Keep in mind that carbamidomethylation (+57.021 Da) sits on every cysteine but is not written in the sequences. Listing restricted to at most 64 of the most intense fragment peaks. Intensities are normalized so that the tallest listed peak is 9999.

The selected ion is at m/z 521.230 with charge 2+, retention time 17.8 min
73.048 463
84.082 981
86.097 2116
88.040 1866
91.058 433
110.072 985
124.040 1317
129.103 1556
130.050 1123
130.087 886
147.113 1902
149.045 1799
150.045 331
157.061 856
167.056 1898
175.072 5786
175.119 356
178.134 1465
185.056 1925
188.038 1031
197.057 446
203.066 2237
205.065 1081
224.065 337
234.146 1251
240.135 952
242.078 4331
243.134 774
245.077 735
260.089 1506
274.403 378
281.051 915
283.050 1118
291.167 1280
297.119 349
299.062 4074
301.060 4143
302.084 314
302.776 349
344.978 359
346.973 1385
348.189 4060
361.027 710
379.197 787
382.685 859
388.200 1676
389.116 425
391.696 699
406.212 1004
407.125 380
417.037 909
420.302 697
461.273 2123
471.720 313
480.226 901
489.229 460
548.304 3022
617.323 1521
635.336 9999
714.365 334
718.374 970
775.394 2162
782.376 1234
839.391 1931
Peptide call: DSGM(ox)SSLGGSK [99%]
PTMs: oxidation on M4 | Molecular formula: C39H68N12O19S | Monoisotopic mass: 1040.4444 Da | Share of listed intensity explained: 61% | Bond coverage: 9 of 10 | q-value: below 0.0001 | Neutral mass: 1040.445 Da
Peak annotations: 635.336 is y7 | 175.072 is a2 | 242.078 is b3-H2O | 348.189 is y4 | 548.304 is y6 | 203.066 is b2 | 775.394 is y9-CH4SO | 461.273 is y5 | 86.097 is imm L/I | 839.391 is y9 | 185.056 is b2-H2O | 147.113 is y1 | 88.040 is a1 | 129.103 is y1-H2O | 617.323 is y7-H2O | 260.089 is b3 | 291.167 is y3 | 234.146 is y2 | 782.376 is y8 | 205.065 is internal-GM(ox) | 84.082 is imm K-NH3 | 718.374 is y8-CH4SO | 130.087 is y1-NH3 | 382.685 is y8-H2O++ | 489.229 is prec-CH4SO++ | 389.116 is b4-H2O | 407.125 is b4

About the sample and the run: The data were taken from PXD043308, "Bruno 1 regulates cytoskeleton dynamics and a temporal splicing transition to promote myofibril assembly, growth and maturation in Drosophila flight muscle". The sample was taken from Drosophila melanogaster. Experimental condition: material: flight muscle. Peptides were generated by digestion with trypsin. Fragmentation: HCD; instrument: Q Exactive HF.